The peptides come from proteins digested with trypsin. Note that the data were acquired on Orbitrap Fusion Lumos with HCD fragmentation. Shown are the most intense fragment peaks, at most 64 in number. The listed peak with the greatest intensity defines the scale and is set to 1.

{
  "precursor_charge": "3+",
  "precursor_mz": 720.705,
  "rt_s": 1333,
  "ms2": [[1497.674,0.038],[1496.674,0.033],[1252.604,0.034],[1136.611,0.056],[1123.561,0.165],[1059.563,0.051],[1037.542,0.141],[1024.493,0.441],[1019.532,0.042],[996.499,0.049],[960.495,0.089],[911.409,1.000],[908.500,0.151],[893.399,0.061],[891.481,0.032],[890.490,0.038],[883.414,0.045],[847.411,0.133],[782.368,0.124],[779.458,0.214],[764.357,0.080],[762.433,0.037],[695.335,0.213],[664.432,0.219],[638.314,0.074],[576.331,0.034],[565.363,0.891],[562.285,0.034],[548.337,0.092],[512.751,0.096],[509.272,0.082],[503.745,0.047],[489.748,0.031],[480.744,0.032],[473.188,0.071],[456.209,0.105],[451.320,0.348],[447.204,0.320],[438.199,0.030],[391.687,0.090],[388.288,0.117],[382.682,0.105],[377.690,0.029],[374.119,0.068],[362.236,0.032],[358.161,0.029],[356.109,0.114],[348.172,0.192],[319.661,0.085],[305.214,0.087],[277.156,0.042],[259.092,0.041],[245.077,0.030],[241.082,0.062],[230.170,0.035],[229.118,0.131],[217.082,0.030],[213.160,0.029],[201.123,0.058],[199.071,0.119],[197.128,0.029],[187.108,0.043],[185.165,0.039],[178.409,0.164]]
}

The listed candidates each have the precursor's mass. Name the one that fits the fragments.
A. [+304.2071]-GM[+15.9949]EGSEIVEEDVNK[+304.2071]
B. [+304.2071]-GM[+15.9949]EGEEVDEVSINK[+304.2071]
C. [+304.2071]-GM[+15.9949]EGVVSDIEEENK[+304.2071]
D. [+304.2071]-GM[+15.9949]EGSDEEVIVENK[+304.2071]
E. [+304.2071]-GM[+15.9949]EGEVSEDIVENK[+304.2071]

Option A. Number of matched b and y ions: 17 for A, 6 for B, 6 for C, 7 for D and 6 for E.

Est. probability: 99%
Ion assignments: 911.409 b6, 565.363 y2, 1024.493 b7, 451.320 y1, 664.432 y3, 779.458 y4, 695.335 b4, 1123.561 b8, 908.500 y5, 1037.542 y6, 847.411 b6-CH4SO, 229.118 VE internal, 782.368 b5, 199.071 SE-H2O internal, 356.109 EED-H2O internal, 548.337 y2-NH3, 960.495 b7-CH4SO, 305.214 whole tag, 509.272 b2, 764.357 b5-H2O, 638.314 b3, 473.188 VEED internal, 374.119 EED internal, 241.082 EE-H2O internal, 893.399 b6-H2O, 201.123 VE-CO internal, 1136.611 y7, 1059.563 b8-CH4SO, 996.499 a7, 883.414 a6, 1019.532 y6-H2O, 259.092 EE internal, 185.165 IV-CO internal, 890.490 y5-H2O, 1497.674 b11 isotope, 762.433 y4-NH3, 1252.604 b9, 1496.674 b11, 362.236 b1, 891.481 y5-NH3, 217.082 SE internal, 245.077 ED internal, 213.160 IV internal, 358.161 VEE internal